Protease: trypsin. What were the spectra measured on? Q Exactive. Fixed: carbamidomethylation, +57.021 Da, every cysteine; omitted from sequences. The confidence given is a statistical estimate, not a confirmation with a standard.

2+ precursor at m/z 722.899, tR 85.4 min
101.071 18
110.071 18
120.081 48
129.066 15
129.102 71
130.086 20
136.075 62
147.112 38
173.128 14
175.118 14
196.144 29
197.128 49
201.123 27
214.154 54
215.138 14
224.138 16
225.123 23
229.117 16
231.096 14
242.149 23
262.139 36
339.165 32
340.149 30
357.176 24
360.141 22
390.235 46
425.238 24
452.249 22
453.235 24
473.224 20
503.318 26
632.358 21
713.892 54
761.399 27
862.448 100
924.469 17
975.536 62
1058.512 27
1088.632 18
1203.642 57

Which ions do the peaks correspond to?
{"a1": 101.071, "y1-H2O": 129.102, "y1-NH3": 130.086, "y1": 147.112, "int(LT-H2O)": 197.128, "int(LD-CO)": 201.123, "a2": 214.154, "int(LT)": 215.138, "b2-H2O": 224.138, "b2-NH3": 225.123, "int(LD)": 229.117, "int(TE)": 231.096, "b2": 242.149, "y2": 262.139, "b3-H2O": 339.165, "b3-NH3": 340.149, "b3": 357.176, "int(TEE)": 360.141, "y3": 390.235, "b4-H2O": 452.249, "b4-NH3": 453.235, "int(LTEE)": 473.224, "y4": 503.318, "y5": 632.358, "precursor-H2O(2+)": 713.892, "y6": 761.399, "y7": 862.448, "b8-H2O": 924.469, "y8": 975.536, "y10": 1203.642}

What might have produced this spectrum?
#1 QLDLLTEEIKDK | 99%

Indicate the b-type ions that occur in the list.
b2 and b3.

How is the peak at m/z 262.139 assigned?
m/z 262.139 is labelled y2, which refers to the last 2 residues (DK), charge 1+.

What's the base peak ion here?
The identity of the m/z 862.448 peak is y7: the last 7 residues (TEEIKDK), charge 1+.